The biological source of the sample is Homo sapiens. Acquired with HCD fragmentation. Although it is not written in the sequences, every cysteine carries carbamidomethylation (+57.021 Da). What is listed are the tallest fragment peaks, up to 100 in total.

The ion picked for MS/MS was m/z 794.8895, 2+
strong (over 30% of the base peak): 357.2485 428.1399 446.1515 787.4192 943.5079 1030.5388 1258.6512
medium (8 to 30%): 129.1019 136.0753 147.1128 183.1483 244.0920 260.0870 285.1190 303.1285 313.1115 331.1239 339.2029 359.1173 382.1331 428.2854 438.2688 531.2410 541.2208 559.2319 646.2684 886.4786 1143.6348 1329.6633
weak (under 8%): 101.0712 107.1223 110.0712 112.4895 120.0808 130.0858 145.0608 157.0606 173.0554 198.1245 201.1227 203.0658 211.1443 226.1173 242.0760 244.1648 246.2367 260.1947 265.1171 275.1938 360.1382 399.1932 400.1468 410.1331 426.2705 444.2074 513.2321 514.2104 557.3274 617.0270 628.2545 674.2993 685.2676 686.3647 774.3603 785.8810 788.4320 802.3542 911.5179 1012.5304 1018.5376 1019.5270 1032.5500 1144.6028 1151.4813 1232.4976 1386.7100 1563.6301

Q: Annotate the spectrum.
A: 129.1019 y(1)-H2O, 130.0858 y(1)-NH3, 145.0608 internal SG, 147.1128 y(1), 173.0554 internal N[Deamidated]G, 183.1483 internal PL-CO, 201.1227 internal LS, 203.0658 b(2), 211.1443 internal PL, 242.0760 b(3)-H2O, 244.0920 internal N[Deamidated]GA, 260.0870 b(3), 260.1947 y(2), 303.1285 a(4), 313.1115 b(4)-H2O, 331.1239 b(4), 357.2485 y(3), 359.1173 internal N[Deamidated]GAD, 360.1382 internal TEE, 428.1399 b(5)-H2O, 428.2854 y(4), 446.1515 b(5), 531.2410 a(6), 541.2208 b(6)-H2O, 557.3274 y(5), 559.2319 b(6), 628.2545 b(7)-H2O, 646.2684 b(7), 685.2676 b(8)-H2O, 686.3647 y(6), 774.3603 a(9), 785.8810 precursor-H2O 2+, 787.4192 y(7), 802.3542 b(9), 886.4786 y(8), 943.5079 y(9), 1012.5304 y(10)-H2O, 1030.5388 y(10), 1143.6348 y(11), 1258.6512 y(12), 1386.7100 y(14)

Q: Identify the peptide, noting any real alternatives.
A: SN[Deamidated]GADLSGVTEEAPLK
Est. probability: 99%
Next best: none found